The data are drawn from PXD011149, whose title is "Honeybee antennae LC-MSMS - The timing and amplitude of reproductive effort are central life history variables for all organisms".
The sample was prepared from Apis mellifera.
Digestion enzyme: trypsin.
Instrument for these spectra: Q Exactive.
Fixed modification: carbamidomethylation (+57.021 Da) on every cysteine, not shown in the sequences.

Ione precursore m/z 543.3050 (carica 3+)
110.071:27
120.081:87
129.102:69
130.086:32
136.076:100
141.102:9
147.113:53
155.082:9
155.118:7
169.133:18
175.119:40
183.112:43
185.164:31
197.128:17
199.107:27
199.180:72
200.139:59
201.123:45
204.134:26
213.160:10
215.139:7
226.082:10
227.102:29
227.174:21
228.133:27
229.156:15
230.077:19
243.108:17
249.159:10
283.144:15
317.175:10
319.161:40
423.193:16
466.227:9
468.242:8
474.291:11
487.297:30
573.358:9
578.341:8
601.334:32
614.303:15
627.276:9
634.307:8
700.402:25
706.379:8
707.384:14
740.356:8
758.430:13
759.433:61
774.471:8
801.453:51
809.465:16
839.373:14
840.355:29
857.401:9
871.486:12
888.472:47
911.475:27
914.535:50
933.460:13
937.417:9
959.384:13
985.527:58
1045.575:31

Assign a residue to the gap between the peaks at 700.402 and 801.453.
Spacing 101.051 -> threonine (T), residue mass 101.048.

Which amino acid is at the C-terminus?
Arginine, symbol R.

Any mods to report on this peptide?
No, there is none to report.

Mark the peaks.
y1 = 175.119, y4 = 487.297, y5 = 601.334, y6 = 700.402, y7 = 801.453, y8 = 914.535, y9 = 1045.575, b2 = 228.133, a2 = 200.139

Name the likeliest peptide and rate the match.
  NLINQMLTVNPSKR 99%
Likely co-fragmented peptide: VPEWVDIVK, 2+, precursor 542.81. Ions: y1 = 147.113, b2 = 197.128, y4 = 474.291, y5 = 573.358, y6 = 759.433, y7 = 888.472, y8 = 985.527